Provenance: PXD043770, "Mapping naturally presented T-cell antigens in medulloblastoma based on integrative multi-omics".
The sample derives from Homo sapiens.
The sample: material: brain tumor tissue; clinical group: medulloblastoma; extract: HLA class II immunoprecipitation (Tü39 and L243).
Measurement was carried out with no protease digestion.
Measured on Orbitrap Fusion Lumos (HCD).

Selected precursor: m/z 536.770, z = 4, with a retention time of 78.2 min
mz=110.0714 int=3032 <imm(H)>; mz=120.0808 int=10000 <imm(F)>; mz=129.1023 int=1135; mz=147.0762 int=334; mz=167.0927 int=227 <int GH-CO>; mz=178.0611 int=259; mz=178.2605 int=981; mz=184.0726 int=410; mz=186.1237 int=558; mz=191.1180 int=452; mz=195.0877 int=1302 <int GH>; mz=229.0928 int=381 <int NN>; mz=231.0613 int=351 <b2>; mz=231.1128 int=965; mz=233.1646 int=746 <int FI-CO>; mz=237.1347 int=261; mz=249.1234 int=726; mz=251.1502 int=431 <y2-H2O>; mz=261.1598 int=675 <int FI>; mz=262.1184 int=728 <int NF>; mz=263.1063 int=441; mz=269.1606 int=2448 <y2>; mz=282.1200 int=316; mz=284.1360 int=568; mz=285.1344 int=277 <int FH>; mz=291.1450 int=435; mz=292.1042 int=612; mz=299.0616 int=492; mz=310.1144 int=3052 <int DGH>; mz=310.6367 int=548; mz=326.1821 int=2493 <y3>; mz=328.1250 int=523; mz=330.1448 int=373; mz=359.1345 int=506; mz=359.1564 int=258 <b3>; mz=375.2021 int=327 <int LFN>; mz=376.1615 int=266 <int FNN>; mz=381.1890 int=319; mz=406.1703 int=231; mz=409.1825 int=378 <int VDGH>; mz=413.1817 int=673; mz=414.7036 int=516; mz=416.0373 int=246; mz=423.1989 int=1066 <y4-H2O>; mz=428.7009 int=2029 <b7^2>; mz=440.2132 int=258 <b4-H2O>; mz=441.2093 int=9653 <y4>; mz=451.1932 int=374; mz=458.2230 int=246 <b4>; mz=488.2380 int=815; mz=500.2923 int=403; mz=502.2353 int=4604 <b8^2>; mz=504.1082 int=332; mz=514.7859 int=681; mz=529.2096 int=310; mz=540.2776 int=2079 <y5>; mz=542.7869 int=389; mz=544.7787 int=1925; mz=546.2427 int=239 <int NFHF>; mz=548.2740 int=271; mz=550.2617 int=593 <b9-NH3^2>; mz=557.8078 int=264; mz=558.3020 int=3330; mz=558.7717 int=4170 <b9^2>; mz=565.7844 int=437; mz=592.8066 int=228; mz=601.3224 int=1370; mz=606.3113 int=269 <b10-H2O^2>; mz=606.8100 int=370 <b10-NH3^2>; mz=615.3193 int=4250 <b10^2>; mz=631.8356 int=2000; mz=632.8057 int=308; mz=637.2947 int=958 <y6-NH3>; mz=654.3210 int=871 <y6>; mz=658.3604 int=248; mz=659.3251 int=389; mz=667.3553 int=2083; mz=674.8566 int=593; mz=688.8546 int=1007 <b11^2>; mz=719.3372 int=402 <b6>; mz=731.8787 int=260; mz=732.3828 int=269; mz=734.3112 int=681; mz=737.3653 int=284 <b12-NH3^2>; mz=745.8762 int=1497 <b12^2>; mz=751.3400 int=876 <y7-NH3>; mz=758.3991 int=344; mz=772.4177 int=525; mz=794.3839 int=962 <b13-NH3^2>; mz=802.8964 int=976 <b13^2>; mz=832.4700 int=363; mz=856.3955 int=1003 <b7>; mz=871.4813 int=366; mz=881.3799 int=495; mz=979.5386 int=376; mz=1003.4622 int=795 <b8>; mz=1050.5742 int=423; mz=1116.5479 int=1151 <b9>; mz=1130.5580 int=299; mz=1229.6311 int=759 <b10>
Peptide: DDKVNFHFILFNNVDGHL
P(correct): 0.99
Backbone bonds with an ion: 14 of 17 | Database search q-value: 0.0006 | Organism: Homo sapiens